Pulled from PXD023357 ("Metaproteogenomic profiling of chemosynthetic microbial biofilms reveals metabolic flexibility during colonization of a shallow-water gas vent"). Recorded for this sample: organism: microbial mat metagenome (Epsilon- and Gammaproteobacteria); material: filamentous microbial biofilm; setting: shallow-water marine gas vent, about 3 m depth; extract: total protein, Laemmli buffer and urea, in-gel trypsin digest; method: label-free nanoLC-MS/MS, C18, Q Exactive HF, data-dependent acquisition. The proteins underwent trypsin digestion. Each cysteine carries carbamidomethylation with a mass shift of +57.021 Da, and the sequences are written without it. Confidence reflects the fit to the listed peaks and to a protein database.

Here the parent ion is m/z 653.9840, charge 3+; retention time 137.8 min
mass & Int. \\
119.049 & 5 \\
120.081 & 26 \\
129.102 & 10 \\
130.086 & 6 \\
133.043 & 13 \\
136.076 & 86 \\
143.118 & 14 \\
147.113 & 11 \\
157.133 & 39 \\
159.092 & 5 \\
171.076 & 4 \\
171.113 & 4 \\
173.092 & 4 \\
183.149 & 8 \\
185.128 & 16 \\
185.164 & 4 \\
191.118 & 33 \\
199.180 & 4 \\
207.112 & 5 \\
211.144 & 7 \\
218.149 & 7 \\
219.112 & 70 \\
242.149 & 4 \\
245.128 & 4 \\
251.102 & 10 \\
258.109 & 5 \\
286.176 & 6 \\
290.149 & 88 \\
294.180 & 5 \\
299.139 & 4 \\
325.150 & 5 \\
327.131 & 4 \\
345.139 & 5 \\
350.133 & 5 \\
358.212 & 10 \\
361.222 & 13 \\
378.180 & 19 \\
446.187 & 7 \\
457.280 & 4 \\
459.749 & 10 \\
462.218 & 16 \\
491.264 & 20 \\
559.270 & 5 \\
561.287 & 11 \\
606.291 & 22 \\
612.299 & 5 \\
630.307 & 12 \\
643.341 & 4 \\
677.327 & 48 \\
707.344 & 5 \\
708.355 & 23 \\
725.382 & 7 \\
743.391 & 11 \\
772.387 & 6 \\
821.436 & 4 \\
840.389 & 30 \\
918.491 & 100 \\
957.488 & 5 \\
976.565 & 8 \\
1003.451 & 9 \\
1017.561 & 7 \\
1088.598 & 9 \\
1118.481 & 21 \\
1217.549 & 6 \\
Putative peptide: AITSEQLVDYYADLCAK
Confidence in the match: near certain
Modifications: only the fixed ones; Formula: C86H134N20O30S; Theoretical neutral mass: 1958.9295 Da; Bonds covered: 13 of 16; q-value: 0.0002; Measured neutral mass: 1958.930 Da; Stretches of unproven order: A1-I2, S4-Q6
Annotation:
- y1-H2O, 129.102
- y1-NH3, 130.086
- imm(C(cam)), 133.043
- imm(Y), 136.076
- y1, 147.113
- a2, 157.133
- b2, 185.128
- y2, 218.149
- b3, 286.176
- internal-SEQ-H2O, 327.131
- internal-SEQ, 345.139
- internal-YAD, 350.133
- y3, 378.180
- internal-TSEQ, 446.187
- y4, 491.264
- y5, 606.291
- b6-H2O, 612.299
- b6, 630.307
- y6, 677.327
- b7-H2O, 725.382
- b7, 743.391
- y7, 840.389
- b9, 957.488
- y8, 1003.451
- y9, 1118.481
- y10, 1217.549